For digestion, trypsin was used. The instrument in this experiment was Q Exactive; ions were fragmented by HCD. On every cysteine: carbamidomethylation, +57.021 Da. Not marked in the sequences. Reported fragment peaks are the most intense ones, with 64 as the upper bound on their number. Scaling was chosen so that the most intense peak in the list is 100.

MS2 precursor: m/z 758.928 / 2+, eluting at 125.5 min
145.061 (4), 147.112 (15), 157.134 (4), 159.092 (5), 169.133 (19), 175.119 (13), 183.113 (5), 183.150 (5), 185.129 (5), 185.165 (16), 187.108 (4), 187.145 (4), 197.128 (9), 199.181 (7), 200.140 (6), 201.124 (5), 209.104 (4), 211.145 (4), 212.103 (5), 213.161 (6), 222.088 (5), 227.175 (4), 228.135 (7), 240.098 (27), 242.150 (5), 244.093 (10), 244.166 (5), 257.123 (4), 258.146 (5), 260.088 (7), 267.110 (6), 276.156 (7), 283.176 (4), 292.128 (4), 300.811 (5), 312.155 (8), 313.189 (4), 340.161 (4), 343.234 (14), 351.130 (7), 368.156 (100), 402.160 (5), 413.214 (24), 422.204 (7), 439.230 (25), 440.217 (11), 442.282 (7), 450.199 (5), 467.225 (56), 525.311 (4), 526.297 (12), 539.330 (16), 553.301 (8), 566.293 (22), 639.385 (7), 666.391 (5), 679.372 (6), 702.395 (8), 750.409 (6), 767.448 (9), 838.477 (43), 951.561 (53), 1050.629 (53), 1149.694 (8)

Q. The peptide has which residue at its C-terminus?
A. It is lysine (K).

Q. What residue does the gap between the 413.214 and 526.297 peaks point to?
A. The interval measures 113.083 and matches leucine or isoleucine (L/I), residue mass 113.084.

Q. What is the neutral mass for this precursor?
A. That works out to 1515.841 Da: (m/z − 1.00728) × 2.

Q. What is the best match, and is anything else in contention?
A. [Gln->pyro-Glu]-QQQVVIAQLLHEK (99%)

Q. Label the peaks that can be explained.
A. y1 (147.112) | int. IA-CO (157.134) | int. IA (185.129) | int. VI-CO (185.165) | int. LL-CO (199.181) | int. QV-CO (200.140) | a2 (212.103) | int. VI (213.161) | b2-H2O (222.088) | int. LL (227.175) | int. QV (228.135) | b2 (240.098) | int. QL (242.150) | int. QQ (257.123) | y2-H2O (258.146) | int. HE (267.110) | y2 (276.156) | int. IAQ (313.189) | a3 (340.161) | b3-NH3 (351.130) | b3 (368.156) | y3 (413.214) | a4 (439.230) | b4-NH3 (450.199) | b4 (467.225) | y4 (526.297) | b5 (566.293) | y5 (639.385) | b6 (679.372) | b7 (750.409) | y7 (838.477) | y8 (951.561) | y9 (1050.629) | y10 (1149.694)

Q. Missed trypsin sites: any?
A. None present.